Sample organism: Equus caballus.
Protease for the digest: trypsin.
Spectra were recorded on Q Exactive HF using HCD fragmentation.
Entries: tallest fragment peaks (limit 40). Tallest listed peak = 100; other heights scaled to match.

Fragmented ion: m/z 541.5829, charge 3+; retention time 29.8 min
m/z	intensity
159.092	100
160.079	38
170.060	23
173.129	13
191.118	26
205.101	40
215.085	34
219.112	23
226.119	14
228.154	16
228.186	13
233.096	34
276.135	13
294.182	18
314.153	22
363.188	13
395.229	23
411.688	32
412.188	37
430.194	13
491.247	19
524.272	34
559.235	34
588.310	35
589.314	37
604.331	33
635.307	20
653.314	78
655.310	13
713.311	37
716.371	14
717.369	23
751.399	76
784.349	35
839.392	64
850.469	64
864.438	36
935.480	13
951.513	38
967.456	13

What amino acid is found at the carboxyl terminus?
Lysine, K.

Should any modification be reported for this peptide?
No, none to report.

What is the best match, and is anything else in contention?
ADKDEPGAWEETFK
Certainty: very high

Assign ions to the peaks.
y2+ (294.182), y3+ (395.229), y4+ (524.272), y5+ (653.314), y6+ (839.392), y8+ (967.456), b4+ (430.194), b5+ (559.235), b7+ (713.311), b8+ (784.349), y5-H2O+ (635.307), y6-NH3++ (411.688), int(PGA) (226.119), immonium W (159.092)
Another precursor seems to contribute: MTVFIQTDK (2+, m/z 541.78): b2+ (233.096), y3+ (363.188), y4+ (491.247), y5+ (604.331), y6+ (751.399), y7+ (850.469), y8+ (951.513)